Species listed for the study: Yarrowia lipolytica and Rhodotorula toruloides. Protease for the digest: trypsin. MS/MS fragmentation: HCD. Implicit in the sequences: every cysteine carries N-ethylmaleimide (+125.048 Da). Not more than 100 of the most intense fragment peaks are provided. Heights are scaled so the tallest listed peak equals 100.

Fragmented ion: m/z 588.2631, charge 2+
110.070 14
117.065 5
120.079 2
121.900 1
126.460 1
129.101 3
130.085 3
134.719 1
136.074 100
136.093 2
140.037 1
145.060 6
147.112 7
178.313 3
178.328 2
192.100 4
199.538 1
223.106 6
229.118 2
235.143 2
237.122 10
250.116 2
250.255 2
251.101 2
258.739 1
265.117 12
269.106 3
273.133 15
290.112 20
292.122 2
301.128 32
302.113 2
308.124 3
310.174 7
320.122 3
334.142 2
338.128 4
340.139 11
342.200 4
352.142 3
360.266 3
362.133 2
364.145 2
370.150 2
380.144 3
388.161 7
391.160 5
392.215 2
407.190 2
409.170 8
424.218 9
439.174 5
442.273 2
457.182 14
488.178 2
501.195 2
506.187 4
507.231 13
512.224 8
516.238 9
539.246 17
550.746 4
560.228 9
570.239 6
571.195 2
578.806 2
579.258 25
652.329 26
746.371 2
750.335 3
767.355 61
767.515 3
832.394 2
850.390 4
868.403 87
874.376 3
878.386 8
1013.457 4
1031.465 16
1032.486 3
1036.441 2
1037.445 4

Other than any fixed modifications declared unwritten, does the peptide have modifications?
No, nothing to report.

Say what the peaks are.
y1 = 147.112, y2 = 310.174, y3 = 424.218, y4 = 539.246, y5 = 652.329, y6 = 767.355, y7 = 868.403, y8 = 1031.465, y8 2+ = 516.238, b2 = 145.060, b3 = 308.124, b4 = 409.170, y1-H2O = 129.101, y1-NH3 = 130.085, y3-NH3 = 407.190, y6-NH3 = 750.335, y7-H2O = 850.390, y8-H2O = 1013.457, y8-H2O 2+ = 507.231, y9-H2O 2+ = 550.746, b3-H2O = 290.112, b4-H2O = 391.160, b5-H2O = 506.187, a2 = 117.065, p-H2O 2+ = 579.258, int SY-CO = 223.106, int DL = 229.118, int YT-CO = 237.122, int SY = 251.101, int YT = 265.117, int YTD-H2O = 362.133, int YTD = 380.144, imm. Y = 136.074

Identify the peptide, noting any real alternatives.
GSYTDLDNYK
How sure: secure

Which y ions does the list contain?
y1, y2, y3, y4, y5, y6, y7 and y8.

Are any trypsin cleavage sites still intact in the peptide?
The peptide contains none.